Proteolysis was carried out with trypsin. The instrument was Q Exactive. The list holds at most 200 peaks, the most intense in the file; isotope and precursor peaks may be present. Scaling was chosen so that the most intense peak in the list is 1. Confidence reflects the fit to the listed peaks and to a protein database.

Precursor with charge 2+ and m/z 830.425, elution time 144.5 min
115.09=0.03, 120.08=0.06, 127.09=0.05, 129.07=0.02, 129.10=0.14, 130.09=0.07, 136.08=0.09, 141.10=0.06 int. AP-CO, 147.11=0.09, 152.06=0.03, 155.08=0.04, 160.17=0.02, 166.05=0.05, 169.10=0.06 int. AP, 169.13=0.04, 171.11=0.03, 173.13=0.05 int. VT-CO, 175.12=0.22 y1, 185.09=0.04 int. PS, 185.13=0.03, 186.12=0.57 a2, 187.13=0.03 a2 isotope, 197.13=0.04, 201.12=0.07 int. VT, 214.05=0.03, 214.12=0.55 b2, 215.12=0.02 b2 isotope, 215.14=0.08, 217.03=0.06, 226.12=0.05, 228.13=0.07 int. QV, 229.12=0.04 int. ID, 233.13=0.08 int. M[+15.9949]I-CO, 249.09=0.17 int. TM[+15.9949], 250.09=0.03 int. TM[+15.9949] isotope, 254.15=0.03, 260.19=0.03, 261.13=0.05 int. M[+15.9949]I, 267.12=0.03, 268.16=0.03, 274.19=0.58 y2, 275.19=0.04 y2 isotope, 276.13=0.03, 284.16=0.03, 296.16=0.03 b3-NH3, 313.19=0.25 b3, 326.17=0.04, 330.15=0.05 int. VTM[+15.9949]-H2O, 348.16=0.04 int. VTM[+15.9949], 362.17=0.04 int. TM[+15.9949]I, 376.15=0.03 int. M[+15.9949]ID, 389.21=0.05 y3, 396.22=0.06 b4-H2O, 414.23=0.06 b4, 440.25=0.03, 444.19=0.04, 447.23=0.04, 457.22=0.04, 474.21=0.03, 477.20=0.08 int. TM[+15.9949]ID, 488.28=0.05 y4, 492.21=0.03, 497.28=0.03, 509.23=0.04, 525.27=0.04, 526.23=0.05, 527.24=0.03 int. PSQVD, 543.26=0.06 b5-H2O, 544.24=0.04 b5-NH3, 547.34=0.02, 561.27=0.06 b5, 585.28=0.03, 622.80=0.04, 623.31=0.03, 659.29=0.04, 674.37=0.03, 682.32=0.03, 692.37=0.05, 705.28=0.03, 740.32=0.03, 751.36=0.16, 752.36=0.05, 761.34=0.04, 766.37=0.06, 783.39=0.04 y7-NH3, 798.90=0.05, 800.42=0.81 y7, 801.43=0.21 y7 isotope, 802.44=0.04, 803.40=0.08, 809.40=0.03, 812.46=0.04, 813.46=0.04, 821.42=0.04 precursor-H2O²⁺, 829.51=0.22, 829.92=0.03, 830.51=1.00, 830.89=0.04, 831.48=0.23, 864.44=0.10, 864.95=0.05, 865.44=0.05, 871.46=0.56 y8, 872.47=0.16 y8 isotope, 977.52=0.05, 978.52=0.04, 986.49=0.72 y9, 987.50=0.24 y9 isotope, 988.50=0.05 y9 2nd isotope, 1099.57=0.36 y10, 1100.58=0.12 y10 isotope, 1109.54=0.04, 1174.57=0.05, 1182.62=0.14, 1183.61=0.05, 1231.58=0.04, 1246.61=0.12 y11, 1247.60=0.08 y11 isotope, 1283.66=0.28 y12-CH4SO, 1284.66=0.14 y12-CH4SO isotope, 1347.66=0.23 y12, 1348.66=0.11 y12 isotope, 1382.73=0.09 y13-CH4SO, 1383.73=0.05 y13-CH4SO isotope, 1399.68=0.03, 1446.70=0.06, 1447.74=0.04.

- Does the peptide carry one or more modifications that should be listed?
  Yes - oxidation on M5.

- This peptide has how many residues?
  A total of 15 residues.

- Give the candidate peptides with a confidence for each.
  NVVTM[+15.9949]IDAPSQVDVR (very high, 99%)

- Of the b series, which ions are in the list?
  b2, b3, b4 and b5.

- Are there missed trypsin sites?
  The peptide contains none.